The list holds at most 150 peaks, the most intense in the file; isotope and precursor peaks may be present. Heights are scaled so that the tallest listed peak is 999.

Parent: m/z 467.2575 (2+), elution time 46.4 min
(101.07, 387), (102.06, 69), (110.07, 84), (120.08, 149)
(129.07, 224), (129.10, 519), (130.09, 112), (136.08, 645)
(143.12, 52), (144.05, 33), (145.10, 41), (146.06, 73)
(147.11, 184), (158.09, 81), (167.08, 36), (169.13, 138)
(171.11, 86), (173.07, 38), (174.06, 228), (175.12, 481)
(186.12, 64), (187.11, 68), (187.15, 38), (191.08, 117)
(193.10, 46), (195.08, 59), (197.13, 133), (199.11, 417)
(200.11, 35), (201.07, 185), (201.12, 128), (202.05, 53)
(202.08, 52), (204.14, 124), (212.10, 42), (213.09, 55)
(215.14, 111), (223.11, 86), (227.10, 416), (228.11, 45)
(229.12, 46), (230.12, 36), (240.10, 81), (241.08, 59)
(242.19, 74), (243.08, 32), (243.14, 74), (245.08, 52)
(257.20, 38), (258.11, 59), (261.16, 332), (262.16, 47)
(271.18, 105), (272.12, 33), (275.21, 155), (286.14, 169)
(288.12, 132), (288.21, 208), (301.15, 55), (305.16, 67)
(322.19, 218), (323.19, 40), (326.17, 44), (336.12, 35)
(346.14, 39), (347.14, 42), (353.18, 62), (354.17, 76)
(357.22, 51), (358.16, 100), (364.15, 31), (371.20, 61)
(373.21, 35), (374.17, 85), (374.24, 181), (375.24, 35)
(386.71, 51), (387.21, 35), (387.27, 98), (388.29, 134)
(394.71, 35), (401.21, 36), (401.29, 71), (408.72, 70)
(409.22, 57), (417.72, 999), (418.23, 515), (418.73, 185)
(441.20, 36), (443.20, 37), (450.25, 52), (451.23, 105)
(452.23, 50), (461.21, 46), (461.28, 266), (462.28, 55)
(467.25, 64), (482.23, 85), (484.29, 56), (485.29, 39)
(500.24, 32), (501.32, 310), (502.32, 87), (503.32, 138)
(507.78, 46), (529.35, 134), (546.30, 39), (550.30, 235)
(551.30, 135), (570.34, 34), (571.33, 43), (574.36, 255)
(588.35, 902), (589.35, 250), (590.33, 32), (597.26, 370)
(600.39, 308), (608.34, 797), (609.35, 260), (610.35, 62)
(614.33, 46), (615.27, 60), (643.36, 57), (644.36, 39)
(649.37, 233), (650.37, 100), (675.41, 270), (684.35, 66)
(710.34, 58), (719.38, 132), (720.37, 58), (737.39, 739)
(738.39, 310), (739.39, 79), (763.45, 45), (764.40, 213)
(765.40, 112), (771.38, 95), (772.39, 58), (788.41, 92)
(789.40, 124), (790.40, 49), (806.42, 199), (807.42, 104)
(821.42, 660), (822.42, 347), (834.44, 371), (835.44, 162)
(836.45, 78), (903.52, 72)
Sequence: VPEFSLGGK, very strong, 99%
Modified residues: none; Formula: C43H68N10O13; Precursor mass error: +4.0 ppm; Explained intensity: 36%; Source protein: Fibrinogen alpha chain (FGA, A0A6J2DLB9); Position in protein: 570-578
Ion assignments: 147.11 is y1 +K; 204.14 is y2 +G; 261.16 is y3 +G; 374.24 is y4 +L; 461.28 is y5 +S; 608.34 is y6 +F; 737.39 is y7 +E; 834.44 is y8 +P; 417.72 is y8++; 197.13 is b2 +VP; 326.17 is b3 +E; 129.10 is y1-H2O; 130.09 is y1-NH3; 186.12 is y2-H2O; 187.11 is y2-NH3; 357.22 is y4-NH3; 590.33 is y6-H2O; 719.38 is y7-H2O; 408.72 is y8-H2O++; 169.13 is a2; 346.14 is internal EFS-H2O; 364.15 is internal EFS; 374.17 is internal PEF; 461.21 is internal PEFS; 102.06 is E immonium; 120.08 is F immonium; 262.16 is y3 isotope; 375.24 is y4 isotope; 409.22 is y8-H2O++ isotope; 418.23 is y8++ isotope; 418.73 is y8++ 2nd isotope; 462.28 is y5 isotope; 609.35 is y6 isotope; 610.35 is y6 2nd isotope; 720.37 is y7-H2O isotope; 738.39 is y7 isotope; 739.39 is y7 2nd isotope; 835.44 is y8 isotope; 836.45 is y8 2nd isotope

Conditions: Sample species: Zalophus californianus. The sample: material: cerebrospinal fluid; setting: stranded animals in rehabilitation, collected post-mortem. Proteolysis was carried out with trypsin. Measurements were performed with Orbitrap Fusion Lumos as the instrument.